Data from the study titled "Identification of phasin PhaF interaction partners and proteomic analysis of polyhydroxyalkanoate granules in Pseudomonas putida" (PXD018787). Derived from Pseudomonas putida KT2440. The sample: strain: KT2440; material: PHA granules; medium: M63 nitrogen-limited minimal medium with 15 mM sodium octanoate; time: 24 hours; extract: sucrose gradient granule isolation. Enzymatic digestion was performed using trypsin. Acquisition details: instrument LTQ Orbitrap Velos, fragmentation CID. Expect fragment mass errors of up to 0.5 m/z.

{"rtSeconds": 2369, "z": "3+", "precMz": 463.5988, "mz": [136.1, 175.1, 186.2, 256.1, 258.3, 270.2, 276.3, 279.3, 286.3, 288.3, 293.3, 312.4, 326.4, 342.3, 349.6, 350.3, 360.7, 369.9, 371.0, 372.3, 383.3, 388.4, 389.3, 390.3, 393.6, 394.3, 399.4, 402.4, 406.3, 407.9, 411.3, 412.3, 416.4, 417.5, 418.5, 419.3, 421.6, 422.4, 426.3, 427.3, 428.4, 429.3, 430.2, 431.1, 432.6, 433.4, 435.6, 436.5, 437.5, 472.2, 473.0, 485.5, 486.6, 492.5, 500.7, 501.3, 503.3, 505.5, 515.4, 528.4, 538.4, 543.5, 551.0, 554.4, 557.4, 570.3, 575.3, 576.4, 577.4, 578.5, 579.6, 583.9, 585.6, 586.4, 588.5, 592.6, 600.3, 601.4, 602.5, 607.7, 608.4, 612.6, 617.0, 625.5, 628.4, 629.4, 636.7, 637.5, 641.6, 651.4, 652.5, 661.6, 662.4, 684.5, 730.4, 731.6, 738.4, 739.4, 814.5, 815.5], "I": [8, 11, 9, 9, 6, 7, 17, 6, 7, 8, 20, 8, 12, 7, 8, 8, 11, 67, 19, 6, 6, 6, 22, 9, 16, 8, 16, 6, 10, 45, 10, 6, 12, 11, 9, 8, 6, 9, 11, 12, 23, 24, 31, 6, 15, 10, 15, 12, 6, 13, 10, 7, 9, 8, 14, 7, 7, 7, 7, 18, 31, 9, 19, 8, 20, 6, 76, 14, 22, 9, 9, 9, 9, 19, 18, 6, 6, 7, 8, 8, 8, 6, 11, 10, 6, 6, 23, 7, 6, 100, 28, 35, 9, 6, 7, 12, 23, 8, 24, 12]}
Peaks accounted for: 136.1 immonium Y | 175.1 y1 | 186.2 a2 | 258.3 y2-H2O | 276.3 y2 | 326.4 b6++ | 342.3 b3 | 369.9 y6++ | 372.3 y3-NH3 | 389.3 y3 | 407.9 b7++ | 411.3 a4 | 426.3 y7++ | 429.3 y4-NH3 | 472.2 b8++ | 538.4 b5 | 557.4 b10++ or y5-H2O | 575.3 y5 | 576.4 y5 M+1 | 588.5 y10++ | 651.4 b6 | 652.5 b6 M+1 | 738.4 y6 | 739.4 y6 M+1 | 814.5 b7 | 815.5 b7 M+1
Candidates, best first:
  [Carbamidomethyl]-GVKPVLYEGLTR	70%
  GVK[Carbamidomethyl]PVLYEGLTR	10%
Precursor neutral mass: 1387.775 Da